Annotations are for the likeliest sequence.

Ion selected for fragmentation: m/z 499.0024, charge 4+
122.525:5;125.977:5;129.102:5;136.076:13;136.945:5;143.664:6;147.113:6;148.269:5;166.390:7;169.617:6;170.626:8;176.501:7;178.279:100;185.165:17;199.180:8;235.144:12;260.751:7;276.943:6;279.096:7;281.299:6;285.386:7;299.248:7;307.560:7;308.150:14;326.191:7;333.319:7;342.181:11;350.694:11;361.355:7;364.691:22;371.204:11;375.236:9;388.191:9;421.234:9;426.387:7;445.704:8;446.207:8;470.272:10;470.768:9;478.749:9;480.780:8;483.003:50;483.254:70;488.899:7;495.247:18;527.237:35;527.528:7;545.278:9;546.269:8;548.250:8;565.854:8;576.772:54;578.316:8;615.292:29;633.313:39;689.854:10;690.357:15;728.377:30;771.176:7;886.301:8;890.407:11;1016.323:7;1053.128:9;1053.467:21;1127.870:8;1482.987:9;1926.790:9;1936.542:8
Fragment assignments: 129.10 [y1-18], 136.08 [immonium Y], 147.11 [y1], 308.15 [b6^2+], 364.69 [b7^2+], 371.20 [y3], 388.19 [y7^2+], 421.23 [b8^2+], 445.70 [y8^2+], 446.21 [y8^2+ isotope], 470.27 [y4], 470.77 [b9^2+], 483.00 [precursor-64^4+], 483.25 [precursor-64^4+ isotope], 527.24 [y9^2+], 576.77 [y10^2+], 615.29 [b6], 633.31 [y11^2+], 689.85 [y12^2+], 690.36 [y12^2+ isotope], 728.38 [b7], 890.41 [y8], 1053.47 [y9]
Best candidate: M[Oxidation]GKGPQIIVYDASM[Oxidation]VSHK
Assignment confidence: firm, 99%
Other candidates: none in contention
PTMs: oxidation on M1 and oxidation on M14 | Elemental formula: C86H141N23O27S2 | Intensity explained: 52% | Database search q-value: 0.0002 | Protein: Putative aminopeptidase YsdC (ysdC, P94521) | Protein positions: 256-273 | Residues whose order the peaks leave open: M1-Q6, A12-M14, S16-H17

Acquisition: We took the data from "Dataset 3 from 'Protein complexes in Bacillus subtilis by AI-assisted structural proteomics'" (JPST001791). The sample analysed here came from Bacillus subtilis subsp. subtilis str. 168. Sample conditions: strain: 168; material: cells, soluble proteome; treatment: in-cell crosslinking with DSSO; extract: crosslinked peptides enriched by cation exchange and size exclusion chromatography. For digestion, trypsin was used. Measured on Orbitrap Fusion Lumos.